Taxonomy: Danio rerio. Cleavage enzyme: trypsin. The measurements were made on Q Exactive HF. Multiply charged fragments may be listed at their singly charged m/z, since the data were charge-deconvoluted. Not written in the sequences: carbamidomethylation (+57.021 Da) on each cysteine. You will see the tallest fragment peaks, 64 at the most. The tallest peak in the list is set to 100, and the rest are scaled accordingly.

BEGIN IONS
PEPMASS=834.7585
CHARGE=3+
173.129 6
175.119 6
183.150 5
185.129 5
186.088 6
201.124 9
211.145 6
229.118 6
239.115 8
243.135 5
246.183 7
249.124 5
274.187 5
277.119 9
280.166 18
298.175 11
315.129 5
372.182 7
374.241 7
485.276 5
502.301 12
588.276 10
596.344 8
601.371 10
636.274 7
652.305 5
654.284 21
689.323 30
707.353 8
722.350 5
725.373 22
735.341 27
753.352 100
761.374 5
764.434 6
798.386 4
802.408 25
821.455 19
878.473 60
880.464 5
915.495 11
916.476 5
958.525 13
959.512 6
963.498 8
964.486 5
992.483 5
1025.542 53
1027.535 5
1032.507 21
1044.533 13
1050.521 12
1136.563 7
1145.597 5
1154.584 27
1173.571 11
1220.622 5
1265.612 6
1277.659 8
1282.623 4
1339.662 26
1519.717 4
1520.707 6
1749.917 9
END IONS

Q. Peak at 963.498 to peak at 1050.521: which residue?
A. Observed 87.023, residue mass 87.032, matched to serine (S).

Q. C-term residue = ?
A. K, that is, lysine.

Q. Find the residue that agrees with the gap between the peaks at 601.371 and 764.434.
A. Gap: 163.063 | Match: tyrosine (Y) | Residue mass: 163.063

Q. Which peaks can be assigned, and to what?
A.
246.18  y2 +VK
374.24  y3 +Q
502.30  y4 +Q
601.37  y5 +V
764.43  y6 +Y
821.46  y7 +G
878.47  y8 +G
1025.54  y9 +F
1154.58  y10 +E
1282.62  y11 +Q
1339.66  y12 +G
1749.92  y16
239.12  b2 +TH
654.28  b6
753.35  b7 +V
963.50  b9 +PL
1050.52  b10 +S
1220.62  b12 +LG
485.28  y4-NH3
1136.56  y10-H2O
1265.61  y11-NH3
916.48  y17-NH3 2+
636.27  b6-H2O
735.34  b7-H2O
1032.51  b10-H2O
1145.60  b11-H2O
992.48  b19-NH3 2+
173.13  int LS-CO
183.15  int PL-CO
186.09  int GQ
201.12  int LS
211.15  int PL
249.12  int EF-CO
277.12  int EF
280.17  int PLS-H2O
298.18  int PLS
315.13  int QDA
596.34  int PLSLGQ

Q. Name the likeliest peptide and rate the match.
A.
  THTQDAVPLSLGQEFGGYVQQVK (prob. 99%)

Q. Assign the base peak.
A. Peak at m/z 753.352, assigned b7: the first 7 residues (THTQDAV), charge 1+.

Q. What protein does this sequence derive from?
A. Fumarate hydratase, mitochondrial (fh, Q7SX99), residues 233 to 255.

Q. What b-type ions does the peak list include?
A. b2, b6, b7, b9, b10 and b12.